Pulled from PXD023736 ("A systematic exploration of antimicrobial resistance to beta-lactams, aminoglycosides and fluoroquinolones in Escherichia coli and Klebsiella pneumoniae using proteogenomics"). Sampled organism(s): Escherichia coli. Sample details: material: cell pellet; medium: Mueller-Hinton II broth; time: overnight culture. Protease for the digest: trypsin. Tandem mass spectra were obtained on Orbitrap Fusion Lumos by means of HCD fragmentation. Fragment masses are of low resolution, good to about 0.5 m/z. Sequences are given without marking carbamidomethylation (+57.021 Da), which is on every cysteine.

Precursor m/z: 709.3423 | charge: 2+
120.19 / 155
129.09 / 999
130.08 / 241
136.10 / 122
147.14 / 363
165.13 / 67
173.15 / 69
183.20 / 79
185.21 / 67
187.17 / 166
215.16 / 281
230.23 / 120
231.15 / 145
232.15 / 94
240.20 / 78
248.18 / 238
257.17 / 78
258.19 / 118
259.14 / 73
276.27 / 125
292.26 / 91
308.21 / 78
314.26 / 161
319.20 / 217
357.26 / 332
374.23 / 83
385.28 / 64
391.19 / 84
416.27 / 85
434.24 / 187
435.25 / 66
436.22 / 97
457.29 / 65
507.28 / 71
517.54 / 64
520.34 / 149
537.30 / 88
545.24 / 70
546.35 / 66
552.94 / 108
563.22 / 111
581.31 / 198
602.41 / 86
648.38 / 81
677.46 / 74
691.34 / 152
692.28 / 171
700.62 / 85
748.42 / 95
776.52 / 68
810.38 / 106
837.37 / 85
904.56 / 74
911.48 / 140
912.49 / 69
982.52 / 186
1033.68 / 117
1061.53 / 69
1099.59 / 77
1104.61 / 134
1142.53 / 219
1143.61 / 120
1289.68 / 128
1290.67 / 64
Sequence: KFCATTQFDATK
Chance of being right: 99%
Runners-up: n/a
Modified residues: only the fixed ones
Formula: C62H96N16O20S
Monoisotopic mass: 1416.6708 Da
Intensity explained: 56%
Protein match: N-acetyl-alpha-D-glucosaminyl-diphospho-ditrans,octacis-undecaprenol 4-epimerase (gnu, Q8X7P7)
Protein positions: 283-294
Order taken from the database: T6-Q7, A10-T11
Fragment annotation: 120.19: F immonium; 129.09: y1-H2O; 147.14: y1; 230.23: y2-H2O; 231.15: y2-NH3; 248.18: y2 or a2; 258.19: b2-H2O; 276.27: b2; 319.20: y3; 416.27: y4-H2O; 434.24: y4; 435.25: y4 13C; 436.22: b3; 507.28: b4; 581.31: y5; 691.34: b6-H2O or y6-H2O; 692.28: b6-NH3; 700.62: precursor-H2O++; 810.38: y7; 837.37: b7; 911.48: y8; 912.49: y8 13C; 982.52: y9; 1099.59: b9; 1142.53: y10; 1143.61: y10 13C; 1289.68: y11; 1290.67: y11 13C